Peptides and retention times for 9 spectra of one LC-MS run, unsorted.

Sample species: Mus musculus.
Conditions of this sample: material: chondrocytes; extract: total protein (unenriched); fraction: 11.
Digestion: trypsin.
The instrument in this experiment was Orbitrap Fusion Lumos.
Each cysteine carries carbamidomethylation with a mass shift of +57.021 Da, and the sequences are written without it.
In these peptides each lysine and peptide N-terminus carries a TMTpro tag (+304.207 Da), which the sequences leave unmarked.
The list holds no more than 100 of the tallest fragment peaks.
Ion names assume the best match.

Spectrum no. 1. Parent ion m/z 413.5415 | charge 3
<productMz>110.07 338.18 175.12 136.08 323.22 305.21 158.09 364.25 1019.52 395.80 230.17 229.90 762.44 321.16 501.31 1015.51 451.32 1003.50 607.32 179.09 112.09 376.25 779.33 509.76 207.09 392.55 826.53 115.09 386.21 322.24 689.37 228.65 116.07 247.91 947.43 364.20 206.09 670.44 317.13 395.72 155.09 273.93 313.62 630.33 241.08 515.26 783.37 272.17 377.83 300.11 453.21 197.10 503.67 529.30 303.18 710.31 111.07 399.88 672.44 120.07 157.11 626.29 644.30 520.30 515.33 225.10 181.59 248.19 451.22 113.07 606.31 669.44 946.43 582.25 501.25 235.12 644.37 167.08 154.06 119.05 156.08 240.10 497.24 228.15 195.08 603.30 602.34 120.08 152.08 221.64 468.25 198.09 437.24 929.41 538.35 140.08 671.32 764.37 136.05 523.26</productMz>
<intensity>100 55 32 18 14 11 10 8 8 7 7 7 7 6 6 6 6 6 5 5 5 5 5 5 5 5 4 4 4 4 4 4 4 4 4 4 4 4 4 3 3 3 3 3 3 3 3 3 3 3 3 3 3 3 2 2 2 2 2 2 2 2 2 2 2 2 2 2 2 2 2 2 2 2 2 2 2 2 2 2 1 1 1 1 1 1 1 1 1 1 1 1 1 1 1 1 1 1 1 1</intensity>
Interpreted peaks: 110.07 (Imm-H), 112.09 (Imm-R-NH3), 136.08 (Imm-Y), 157.11 (y1-H2O), 158.09 (y1-NH3), 175.12 (y1), 221.64 (b1^2), 305.21 (whole tag), 321.16 (y2-NH3), 338.18 (y2), 451.22 (b5^2), 453.21 (y3), 501.31 (a2), 529.30 (b2), 582.25 (y4), 710.31 (y5), 779.33 (y6-H2O)
Interpretation: HSQEDYR
Assignment confidence: high
Elution time: 12.2 minutes

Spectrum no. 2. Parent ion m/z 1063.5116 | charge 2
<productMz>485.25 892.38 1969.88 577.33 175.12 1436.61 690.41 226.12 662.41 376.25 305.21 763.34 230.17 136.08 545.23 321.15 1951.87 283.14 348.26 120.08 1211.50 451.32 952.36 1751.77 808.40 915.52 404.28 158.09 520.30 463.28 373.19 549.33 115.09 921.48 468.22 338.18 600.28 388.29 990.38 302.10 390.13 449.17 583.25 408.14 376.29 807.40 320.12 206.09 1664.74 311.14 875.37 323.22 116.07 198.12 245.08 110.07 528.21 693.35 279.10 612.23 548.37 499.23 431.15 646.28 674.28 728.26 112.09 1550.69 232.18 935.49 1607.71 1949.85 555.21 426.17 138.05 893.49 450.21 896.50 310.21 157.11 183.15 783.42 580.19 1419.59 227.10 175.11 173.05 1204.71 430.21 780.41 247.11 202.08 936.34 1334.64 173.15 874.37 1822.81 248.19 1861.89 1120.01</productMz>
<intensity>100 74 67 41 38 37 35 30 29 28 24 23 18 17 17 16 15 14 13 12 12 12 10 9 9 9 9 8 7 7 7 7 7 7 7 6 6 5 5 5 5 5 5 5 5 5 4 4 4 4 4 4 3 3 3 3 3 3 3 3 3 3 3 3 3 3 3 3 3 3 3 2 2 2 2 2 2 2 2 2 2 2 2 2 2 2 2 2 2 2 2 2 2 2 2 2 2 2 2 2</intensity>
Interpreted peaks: 112.09 (Imm-R-NH3), 120.08 (Imm-F), 136.08 (Imm-Y), 157.11 (y1-H2O), 158.09 (y1-NH3), 173.05 (internal GD), 175.12 (y1), 198.12 (internal PQ-CO), 202.08 (internal SGG), 226.12 (internal PQ), 245.08 (internal DE), 279.10 (internal YD), 283.14 (internal FY-CO), 302.10 (internal GDE), 305.21 (whole tag), 311.14 (internal FY), 320.12 (internal FGD), 321.15 (y2-NH3), 338.18 (y2), 348.26 (a1), 373.19 (internal PQF), 376.25 (b1), 390.13 (internal DEY-H2O), 408.14 (internal DEY), 426.17 (internal YDF), 430.21 (internal PQFG), 449.17 (internal FGDE), 463.28 (b2), 468.22 (y3-NH3), 485.25 (y3), 520.30 (b3), 545.23 (internal PQFGD), 549.33 (a4), 555.21 (internal EYDF), 577.33 (b4), 583.25 (y4-NH3), 600.28 (y4), 662.41 (a5), 674.28 (internal PQFGDE), 690.41 (b5), 763.34 (y5), 874.37 (y6-H2O), 892.38 (y6), 915.52 (b7), 990.38 (y7-NH3), 1211.50 (y9), 1419.59 (y11-NH3), 1436.61 (y11)
Interpretation: ASGGLPQFGDEYDFYR
Assignment confidence: high
Elution time: 96.1 minutes

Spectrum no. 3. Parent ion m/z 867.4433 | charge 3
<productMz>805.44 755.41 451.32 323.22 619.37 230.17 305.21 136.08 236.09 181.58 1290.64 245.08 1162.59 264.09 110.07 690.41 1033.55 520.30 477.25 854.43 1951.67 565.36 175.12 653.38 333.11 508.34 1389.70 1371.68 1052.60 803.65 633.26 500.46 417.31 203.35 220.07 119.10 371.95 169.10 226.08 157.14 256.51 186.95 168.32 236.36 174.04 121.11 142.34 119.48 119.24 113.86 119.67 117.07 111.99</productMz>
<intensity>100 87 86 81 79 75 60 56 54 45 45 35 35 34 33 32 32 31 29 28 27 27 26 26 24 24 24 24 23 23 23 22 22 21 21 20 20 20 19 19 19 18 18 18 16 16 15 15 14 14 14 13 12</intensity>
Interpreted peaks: 305.21 (whole tag), 451.32 (y1), 508.34 (y2), 520.30 (b3), 565.36 (y3), 619.37 (b4), 690.41 (b5), 805.44 (b6), 1033.55 (b8), 1162.59 (b9), 1290.64 (b10)
Interpretation: GGTVADLDEQDEEAVTTGGK
Assignment confidence: high
Elution time: 71.7 minutes

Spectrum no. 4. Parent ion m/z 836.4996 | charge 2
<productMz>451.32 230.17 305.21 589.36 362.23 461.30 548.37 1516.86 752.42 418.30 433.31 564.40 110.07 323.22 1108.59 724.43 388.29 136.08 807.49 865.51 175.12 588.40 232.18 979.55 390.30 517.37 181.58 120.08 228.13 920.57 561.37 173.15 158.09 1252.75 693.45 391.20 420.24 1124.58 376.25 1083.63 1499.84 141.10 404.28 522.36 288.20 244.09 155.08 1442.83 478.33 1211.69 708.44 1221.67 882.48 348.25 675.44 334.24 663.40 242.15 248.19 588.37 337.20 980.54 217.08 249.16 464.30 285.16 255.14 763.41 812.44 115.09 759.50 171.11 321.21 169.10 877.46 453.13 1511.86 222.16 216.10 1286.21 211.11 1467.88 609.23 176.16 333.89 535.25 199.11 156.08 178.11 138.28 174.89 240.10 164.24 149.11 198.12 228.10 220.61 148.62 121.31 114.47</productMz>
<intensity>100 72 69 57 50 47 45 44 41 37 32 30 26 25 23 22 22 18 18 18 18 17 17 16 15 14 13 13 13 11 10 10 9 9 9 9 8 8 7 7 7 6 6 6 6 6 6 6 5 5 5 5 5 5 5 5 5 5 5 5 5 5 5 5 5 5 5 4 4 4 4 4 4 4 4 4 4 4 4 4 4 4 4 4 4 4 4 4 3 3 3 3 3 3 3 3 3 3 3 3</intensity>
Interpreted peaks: 136.08 (Imm-Y), 305.21 (whole tag), 334.24 (a1), 362.23 (b1), 391.20 (internal VQY), 433.31 (a2), 451.32 (y1), 461.30 (b2), 561.37 (a3), 564.40 (y2), 589.36 (b3), 675.44 (y3-H2O), 693.45 (y3), 724.43 (a4), 752.42 (b4), 807.49 (y4), 865.51 (b5), 920.57 (y5), 979.55 (b6), 1083.63 (y6), 1108.59 (b7), 1211.69 (y7), 1221.67 (b8)
Interpretation: GVQYLNEIK
Assignment confidence: high
Elution time: 83.8 minutes

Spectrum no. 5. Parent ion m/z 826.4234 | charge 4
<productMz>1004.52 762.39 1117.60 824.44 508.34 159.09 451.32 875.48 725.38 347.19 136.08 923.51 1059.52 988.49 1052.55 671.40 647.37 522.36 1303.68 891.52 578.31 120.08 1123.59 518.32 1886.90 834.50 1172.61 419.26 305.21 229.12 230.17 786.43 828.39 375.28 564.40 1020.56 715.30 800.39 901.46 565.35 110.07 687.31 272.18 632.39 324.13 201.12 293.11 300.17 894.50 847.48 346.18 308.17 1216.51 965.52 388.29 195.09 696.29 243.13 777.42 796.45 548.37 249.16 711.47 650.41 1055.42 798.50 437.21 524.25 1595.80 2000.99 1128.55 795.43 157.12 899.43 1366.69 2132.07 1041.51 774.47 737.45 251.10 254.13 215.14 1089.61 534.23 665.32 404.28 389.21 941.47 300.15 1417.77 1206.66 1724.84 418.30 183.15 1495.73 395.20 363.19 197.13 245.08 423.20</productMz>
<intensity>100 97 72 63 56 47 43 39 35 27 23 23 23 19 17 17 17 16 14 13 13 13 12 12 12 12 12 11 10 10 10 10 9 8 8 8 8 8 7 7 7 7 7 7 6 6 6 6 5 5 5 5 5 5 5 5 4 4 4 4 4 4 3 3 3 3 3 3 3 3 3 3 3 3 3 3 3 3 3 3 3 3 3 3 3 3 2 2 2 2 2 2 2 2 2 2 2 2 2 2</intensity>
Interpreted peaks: 110.07 (Imm-H), 136.08 (Imm-Y), 159.09 (Imm-W), 195.09 (internal GH), 201.12 (internal VE-CO), 215.14 (internal IE-CO), 229.12 (internal VE), 243.13 (internal IE), 245.08 (internal ED), 272.18 (internal LW-CO), 293.11 (internal YE), 300.17 (internal LW), 305.21 (whole tag), 308.17 (internal GHL), 324.13 (internal EGH), 419.26 (b1), 423.20 (internal VEGH), 437.21 (internal EGHL), 451.32 (y1), 508.34 (y2), 518.32 (b2), 647.37 (b3), 671.40 (y3), 762.39 (b4), 786.43 (y4), 847.48 (a5), 875.48 (b5), 901.46 (y5), 988.49 (y6), 1004.52 (b6), 1041.51 (y7-H2O), 1059.52 (y7), 1089.61 (a7), 1117.60 (b7), 1172.61 (y8), 1303.68 (b8), 1366.69 (y10), 1495.73 (y11), 1886.90 (y14)
Interpretation: NVEDIELWLYEVEGHLASDDYGK
Assignment confidence: high
Likely interfering peptide: SADFVVEAIGDDVGTLGFSVEGPSQAK, 4+, precursor 826.69. Ions: 522.36 (y2), 578.31 (b3), 650.41 (y3), 725.38 (b4), 737.45 (y4), 824.44 (b5), 834.50 (y5), 891.52 (y6), 923.51 (b6), 1020.56 (y7), 1052.55 (b7), 1123.59 (b8), 1206.66 (y9)
Elution time: 129.6 minutes

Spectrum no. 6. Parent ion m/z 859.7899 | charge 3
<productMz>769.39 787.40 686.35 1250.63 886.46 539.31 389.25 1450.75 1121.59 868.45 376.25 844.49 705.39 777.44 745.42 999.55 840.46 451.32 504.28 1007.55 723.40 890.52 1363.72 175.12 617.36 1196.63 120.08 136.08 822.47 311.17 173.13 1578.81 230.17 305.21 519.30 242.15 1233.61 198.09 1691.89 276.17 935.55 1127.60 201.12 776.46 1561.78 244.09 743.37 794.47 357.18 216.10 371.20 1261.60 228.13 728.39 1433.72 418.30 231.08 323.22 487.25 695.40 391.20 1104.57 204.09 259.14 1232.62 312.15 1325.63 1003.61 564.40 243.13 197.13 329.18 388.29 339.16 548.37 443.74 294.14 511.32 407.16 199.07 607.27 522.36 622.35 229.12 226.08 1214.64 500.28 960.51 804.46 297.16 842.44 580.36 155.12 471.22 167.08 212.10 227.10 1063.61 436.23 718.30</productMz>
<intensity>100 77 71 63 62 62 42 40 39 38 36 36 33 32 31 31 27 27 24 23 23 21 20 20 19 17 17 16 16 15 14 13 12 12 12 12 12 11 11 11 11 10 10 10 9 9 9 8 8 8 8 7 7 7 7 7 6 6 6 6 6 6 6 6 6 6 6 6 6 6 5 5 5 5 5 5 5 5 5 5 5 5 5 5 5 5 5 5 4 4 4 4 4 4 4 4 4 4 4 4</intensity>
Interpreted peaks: 136.08 (Imm-Y), 173.13 (internal TV-CO), 175.12 (y1), 198.09 (internal QS-H2O), 201.12 (internal TV), 216.10 (internal QS), 226.08 (internal EN-H2O), 228.13 (internal VQ), 229.12 (internal ID), 242.15 (internal LQ), 243.13 (internal IE), 244.09 (internal EN), 259.14 (y2-NH3), 276.17 (y2), 305.21 (whole tag), 311.17 (internal LQS-H2O), 329.18 (internal LQS), 339.16 (internal IEN-H2O), 357.18 (internal IEN), 376.25 (b1), 389.25 (y3), 391.20 (internal YVQ), 407.16 (internal ENY), 487.25 (y4-NH3), 504.28 (y4), 511.32 (a2), 539.31 (b2), 617.36 (y5), 622.35 (b3-CH4SO), 686.35 (b3), 723.40 (b4-CH4SO), 728.39 (y6-NH3), 745.42 (y6), 769.39 (b4-H2O), 787.40 (b4), 822.47 (b5-CH4SO), 844.49 (y7), 868.45 (b5-H2O), 886.46 (b5), 935.55 (b6-CH4SO), 999.55 (b6), 1007.55 (y8), 1063.61 (b7-CH4SO), 1104.57 (y9-NH3), 1121.59 (y9), 1127.60 (b7), 1196.63 (b8-H2O), 1214.64 (b8), 1232.62 (y10-H2O), 1233.61 (y10-NH3), 1250.63 (y10), 1363.72 (y11), 1433.72 (y12-NH3), 1450.75 (y12), 1561.78 (y13-NH3), 1578.81 (y13), 1691.89 (y14)
Interpretation: AYM[+15.9949]TVLQSIENYVQIDITR
Assignment confidence: high
Elution time: 131.3 minutes

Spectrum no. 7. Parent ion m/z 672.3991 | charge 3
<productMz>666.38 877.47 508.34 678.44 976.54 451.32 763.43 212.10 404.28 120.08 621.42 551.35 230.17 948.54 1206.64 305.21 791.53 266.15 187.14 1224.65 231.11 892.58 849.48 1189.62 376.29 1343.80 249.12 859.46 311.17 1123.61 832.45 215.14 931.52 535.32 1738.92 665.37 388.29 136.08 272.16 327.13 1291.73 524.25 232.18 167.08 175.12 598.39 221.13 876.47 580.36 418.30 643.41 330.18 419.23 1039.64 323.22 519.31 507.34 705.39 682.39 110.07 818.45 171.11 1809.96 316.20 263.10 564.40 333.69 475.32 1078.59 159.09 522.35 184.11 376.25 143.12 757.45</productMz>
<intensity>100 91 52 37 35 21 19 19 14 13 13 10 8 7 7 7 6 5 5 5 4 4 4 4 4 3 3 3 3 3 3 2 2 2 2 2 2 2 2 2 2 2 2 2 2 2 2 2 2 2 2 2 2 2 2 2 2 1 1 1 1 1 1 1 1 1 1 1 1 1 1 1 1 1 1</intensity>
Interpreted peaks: 120.08 (Imm-F), 143.12 (internal IG-CO), 171.11 (internal IG), 184.11 (internal PN-CO), 187.14 (internal TI-CO), 212.10 (internal PN), 215.14 (internal TI), 221.13 (internal FT-CO), 231.11 (internal FT-H2O), 249.12 (internal FT), 263.10 (internal FD), 272.16 (internal TIG), 305.21 (whole tag), 311.17 (internal PNV), 327.13 (internal DPN), 376.29 (a1), 404.28 (b1), 419.23 (internal FTIG), 451.32 (y1), 508.34 (y2), 551.35 (b2), 621.42 (y3), 666.38 (b3), 678.44 (y4), 763.43 (b4), 791.53 (y5), 849.48 (a5), 859.46 (b5-H2O), 877.47 (b5), 892.58 (y6), 948.54 (a6), 976.54 (b6), 1039.64 (y7), 1123.61 (b7), 1206.64 (b8-H2O), 1224.65 (b8)
Interpretation: VFDPNVFTIGLGK
Assignment confidence: high
Elution time: 119.3 minutes

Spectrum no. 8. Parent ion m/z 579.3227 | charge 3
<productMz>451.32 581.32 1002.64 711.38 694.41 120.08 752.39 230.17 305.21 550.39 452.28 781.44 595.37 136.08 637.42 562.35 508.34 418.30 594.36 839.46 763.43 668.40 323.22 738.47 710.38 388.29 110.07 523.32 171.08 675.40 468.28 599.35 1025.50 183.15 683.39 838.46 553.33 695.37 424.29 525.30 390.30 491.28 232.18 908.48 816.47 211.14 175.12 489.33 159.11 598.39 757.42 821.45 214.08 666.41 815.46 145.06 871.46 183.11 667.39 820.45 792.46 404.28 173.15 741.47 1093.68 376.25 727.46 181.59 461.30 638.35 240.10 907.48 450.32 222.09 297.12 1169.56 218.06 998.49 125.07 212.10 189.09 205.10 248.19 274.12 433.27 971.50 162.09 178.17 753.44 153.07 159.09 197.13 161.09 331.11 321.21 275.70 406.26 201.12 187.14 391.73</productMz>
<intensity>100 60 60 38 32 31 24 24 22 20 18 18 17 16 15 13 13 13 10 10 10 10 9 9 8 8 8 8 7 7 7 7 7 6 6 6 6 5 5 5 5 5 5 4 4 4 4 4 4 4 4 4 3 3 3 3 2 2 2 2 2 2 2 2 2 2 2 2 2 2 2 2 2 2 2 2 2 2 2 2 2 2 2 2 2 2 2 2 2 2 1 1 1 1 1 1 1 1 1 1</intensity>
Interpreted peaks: 120.08 (Imm-F), 145.06 (internal SG), 161.09 (internal TS-CO), 171.08 (internal TS-H2O), 183.11 (internal LS-H2O), 189.09 (internal TS), 201.12 (internal LS), 218.06 (internal GC), 275.70 (y2^2), 305.21 (whole tag), 424.29 (a1), 451.32 (y1), 452.28 (b1), 550.39 (y2), 553.33 (a2), 581.32 (b2), 637.42 (y3), 666.41 (a3), 694.41 (b3), 738.47 (y4), 753.44 (a4), 763.43 (b4-H2O), 781.44 (b4), 820.45 (b5-H2O), 838.46 (b5), 998.49 (b6)
Interpretation: FELSGCTSVK
Assignment confidence: high
Elution time: 80.1 minutes

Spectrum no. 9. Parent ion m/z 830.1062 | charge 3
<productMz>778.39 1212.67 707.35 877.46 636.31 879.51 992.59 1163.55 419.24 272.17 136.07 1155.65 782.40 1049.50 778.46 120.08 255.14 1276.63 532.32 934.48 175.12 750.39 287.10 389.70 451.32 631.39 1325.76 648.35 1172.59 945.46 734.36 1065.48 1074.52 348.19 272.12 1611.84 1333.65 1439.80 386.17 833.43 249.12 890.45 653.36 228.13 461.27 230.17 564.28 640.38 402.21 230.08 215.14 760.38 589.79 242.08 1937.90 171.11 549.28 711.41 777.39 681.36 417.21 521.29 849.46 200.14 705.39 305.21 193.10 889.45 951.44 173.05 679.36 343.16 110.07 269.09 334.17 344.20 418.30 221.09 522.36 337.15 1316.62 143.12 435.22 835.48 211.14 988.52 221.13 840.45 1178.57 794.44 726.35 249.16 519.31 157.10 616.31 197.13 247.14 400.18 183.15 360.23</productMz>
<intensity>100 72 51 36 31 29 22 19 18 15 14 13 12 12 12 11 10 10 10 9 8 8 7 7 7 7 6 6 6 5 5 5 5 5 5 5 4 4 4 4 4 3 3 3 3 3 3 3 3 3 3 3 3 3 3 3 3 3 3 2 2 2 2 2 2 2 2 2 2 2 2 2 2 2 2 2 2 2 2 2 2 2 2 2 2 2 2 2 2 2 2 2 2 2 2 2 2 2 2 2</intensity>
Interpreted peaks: 120.08 (Imm-F), 136.07 (Imm-Y), 143.12 (internal AV-CO), 157.10 (internal VG), 171.11 (internal AV), 173.05 (internal GD), 175.12 (y1), 193.10 (internal GY-CO), 197.13 (internal IT-H2O), 200.14 (internal NI-CO), 215.14 (internal IT), 221.09 (internal GY), 221.13 (internal TF-CO), 228.13 (internal NI), 230.08 (internal DN), 247.14 (internal FV), 249.12 (internal TF), 255.14 (y2-NH3), 272.12 (internal VGD), 272.17 (y2), 287.10 (internal GDN), 305.21 (whole tag), 334.17 (internal IGY), 343.16 (internal DNI), 348.19 (internal TFV), 360.23 (internal FVL), 386.17 (internal VGDN), 400.18 (internal GDNI), 402.21 (y3-NH3), 419.24 (y3), 435.22 (internal GYIT), 461.27 (internal ITFV), 521.29 (b2), 532.32 (y4), 631.39 (y5), 636.31 (b3), 679.36 (a4), 707.35 (b4), 750.39 (a5), 760.38 (b5-H2O), 778.39 (b5), 778.46 (y6), 849.46 (a6), 877.46 (b6), 879.51 (y7), 934.48 (b7), 992.59 (y8), 1049.50 (b8), 1155.65 (y9), 1163.55 (b9), 1212.67 (y10), 1276.63 (b10), 1316.62 (b11-NH3), 1325.76 (y11), 1333.65 (b11), 1439.80 (y12), 1611.84 (y14)
Interpretation: DTDAAVGDNIGYITFVLFPR
Assignment confidence: high
Elution time: 128.6 minutes